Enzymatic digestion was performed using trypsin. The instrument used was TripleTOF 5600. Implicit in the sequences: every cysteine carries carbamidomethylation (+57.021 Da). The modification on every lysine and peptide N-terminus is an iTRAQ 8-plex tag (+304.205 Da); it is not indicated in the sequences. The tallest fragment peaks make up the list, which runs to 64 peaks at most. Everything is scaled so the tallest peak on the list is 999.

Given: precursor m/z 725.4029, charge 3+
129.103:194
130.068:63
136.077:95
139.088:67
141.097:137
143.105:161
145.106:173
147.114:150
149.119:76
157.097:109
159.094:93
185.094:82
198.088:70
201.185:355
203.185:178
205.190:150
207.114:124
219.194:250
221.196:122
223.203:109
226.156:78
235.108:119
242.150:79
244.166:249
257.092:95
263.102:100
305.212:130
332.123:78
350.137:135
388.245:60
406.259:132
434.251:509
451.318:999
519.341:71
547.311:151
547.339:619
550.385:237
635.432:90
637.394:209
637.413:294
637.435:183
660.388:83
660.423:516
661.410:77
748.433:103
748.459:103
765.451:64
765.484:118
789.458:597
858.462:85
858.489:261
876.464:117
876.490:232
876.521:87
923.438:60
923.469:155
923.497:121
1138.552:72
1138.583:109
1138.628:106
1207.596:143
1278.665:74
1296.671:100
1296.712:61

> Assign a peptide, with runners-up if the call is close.
ELLESFDSALQSVK 0.99

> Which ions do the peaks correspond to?
| m/z | ion |
|---|---|
| 451.318 | y1 |
| 550.385 | y2 |
| 637.413 | y3 |
| 765.484 | y4 |
| 434.251 | b1 |
| 547.339 | b2 |
| 660.423 | b3 |
| 789.458 | b4 |
| 876.490 | b5 |
| 1138.583 | b7 |
| 1296.671 | b9 |
| 748.459 | y4-NH3 |
| 858.489 | b5-H2O |
| 1207.596 | b8-H2O |
| 1278.665 | b9-H2O |
| 406.259 | a1 |
| 519.341 | a2 |
| 207.114 | int(SF-CO) |
| 235.108 | int(SF) |
| 242.150 | int(LQ) |
| 263.102 | int(FD) |
| 305.212 | intact tag |

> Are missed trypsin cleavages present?
None were missed.